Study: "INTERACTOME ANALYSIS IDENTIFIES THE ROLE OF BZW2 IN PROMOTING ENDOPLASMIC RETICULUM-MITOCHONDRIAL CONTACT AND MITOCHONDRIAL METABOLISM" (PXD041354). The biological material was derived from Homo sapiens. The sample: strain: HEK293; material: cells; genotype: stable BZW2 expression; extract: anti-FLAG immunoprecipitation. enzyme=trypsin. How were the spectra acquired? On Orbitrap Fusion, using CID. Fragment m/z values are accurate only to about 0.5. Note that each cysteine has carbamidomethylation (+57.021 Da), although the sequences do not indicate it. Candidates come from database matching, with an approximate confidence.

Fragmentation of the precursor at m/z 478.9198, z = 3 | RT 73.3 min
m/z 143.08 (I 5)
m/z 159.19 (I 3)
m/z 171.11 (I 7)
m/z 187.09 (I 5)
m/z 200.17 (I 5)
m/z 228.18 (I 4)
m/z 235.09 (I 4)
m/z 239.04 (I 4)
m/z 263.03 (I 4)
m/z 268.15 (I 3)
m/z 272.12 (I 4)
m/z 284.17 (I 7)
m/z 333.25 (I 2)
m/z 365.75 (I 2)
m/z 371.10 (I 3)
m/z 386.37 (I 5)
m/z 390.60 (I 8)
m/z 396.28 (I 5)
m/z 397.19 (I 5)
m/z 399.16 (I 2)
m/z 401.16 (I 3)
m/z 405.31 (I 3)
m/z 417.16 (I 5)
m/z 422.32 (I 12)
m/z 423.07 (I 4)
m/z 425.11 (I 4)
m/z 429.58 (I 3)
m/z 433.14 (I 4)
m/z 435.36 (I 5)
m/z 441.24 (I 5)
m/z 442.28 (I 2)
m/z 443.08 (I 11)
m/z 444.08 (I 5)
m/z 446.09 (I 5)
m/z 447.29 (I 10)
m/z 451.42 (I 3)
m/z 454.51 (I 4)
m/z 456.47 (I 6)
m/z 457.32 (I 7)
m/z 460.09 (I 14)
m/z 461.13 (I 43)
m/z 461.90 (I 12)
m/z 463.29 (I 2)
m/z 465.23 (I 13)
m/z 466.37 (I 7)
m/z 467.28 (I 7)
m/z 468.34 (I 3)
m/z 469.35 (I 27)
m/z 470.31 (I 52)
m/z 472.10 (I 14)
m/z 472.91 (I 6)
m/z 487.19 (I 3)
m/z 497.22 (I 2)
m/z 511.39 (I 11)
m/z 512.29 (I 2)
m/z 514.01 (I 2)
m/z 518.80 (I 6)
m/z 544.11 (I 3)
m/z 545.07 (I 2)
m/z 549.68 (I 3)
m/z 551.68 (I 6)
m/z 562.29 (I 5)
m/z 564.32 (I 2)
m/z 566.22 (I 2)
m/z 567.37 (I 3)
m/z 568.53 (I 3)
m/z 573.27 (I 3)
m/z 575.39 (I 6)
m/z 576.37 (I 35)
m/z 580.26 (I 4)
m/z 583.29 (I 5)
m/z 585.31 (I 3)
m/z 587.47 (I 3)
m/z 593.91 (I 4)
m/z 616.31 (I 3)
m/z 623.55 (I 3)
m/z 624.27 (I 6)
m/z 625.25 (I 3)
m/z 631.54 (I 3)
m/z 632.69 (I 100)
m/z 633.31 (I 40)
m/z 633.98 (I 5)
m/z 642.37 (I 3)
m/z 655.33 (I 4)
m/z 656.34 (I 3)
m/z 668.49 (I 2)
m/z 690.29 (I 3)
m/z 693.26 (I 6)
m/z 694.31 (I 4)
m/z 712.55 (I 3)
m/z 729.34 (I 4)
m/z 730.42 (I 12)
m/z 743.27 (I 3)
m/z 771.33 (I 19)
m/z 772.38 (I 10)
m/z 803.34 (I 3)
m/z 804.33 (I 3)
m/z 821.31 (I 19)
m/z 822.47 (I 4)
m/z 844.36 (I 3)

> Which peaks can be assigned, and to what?
642.37 y5
461.13 y7^2 +LR[Label:13C(6)15N(4)]
576.37 y9^2 +DD
632.69 y10^2 +L
422.32 y10^3
460.09 y11^3 +L
171.11 b2 +GL
284.17 b3 +L
399.16 b4 +D

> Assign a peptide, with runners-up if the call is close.
1) GLLDDLR[Label:13C(6)15N(4)]NDLDR[Label:13C(6)15N(4)] [0.99]

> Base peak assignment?
The peak at m/z 632.69 comes from y10^2, that is, the last 10 residues (LDDLRNDLDR), charge 2+.